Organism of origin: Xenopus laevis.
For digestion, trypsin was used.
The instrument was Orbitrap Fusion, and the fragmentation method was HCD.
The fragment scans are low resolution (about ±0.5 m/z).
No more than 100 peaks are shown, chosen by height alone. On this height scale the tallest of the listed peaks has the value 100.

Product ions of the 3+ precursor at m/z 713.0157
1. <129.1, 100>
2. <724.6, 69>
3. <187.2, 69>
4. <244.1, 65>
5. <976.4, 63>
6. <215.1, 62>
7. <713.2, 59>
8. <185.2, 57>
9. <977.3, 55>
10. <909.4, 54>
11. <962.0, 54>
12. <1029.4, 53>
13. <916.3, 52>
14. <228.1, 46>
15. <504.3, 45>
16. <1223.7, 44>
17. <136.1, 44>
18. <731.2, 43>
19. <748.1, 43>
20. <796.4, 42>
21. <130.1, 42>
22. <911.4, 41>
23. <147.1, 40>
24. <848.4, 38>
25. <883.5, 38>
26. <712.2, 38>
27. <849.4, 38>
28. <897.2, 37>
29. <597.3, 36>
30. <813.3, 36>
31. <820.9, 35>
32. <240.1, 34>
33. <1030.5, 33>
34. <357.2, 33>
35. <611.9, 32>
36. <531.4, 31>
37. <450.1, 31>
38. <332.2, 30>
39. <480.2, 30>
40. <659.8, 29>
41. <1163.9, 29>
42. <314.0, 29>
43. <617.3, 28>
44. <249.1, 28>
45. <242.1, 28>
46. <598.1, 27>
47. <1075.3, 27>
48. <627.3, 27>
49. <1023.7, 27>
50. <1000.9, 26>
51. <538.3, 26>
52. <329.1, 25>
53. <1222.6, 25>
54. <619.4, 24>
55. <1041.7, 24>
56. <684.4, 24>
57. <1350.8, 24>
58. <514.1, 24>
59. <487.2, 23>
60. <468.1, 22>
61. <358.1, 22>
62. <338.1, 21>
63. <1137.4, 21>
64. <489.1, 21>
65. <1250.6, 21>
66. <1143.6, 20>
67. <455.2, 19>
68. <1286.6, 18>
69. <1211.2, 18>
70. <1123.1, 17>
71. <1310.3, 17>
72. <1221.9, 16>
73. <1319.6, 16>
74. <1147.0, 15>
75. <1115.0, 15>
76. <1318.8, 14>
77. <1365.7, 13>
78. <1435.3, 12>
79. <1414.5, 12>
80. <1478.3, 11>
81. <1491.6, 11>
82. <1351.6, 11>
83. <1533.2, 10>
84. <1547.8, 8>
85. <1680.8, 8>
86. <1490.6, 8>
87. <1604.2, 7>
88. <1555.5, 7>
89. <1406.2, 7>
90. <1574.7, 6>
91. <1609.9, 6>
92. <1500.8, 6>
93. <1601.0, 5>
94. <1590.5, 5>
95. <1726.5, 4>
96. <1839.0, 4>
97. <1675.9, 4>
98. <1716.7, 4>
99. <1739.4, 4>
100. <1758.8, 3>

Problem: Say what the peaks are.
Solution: 450.1 y4, 597.3 y5 +F, 848.4 y7 +NH, 976.4 y8 +Q, 1075.3 y9 +V, 538.3 y9^2, 1222.6 y10 +F, 611.9 y10^2, 1350.8 y11 +Q, 796.4 y13^2 +LQ, 962.0 y16^2 +SDE, 215.1 b2 +IT, 1574.7 y13-NH3, 1143.6 b10-H2O, 187.2 a2, 531.4 y13^3 or b9^2, 1351.6 y11 13C

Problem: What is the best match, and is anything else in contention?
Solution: ITSDELQQFVQNHFTSSR [secure, 99%]

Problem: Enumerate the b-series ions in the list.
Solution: b2.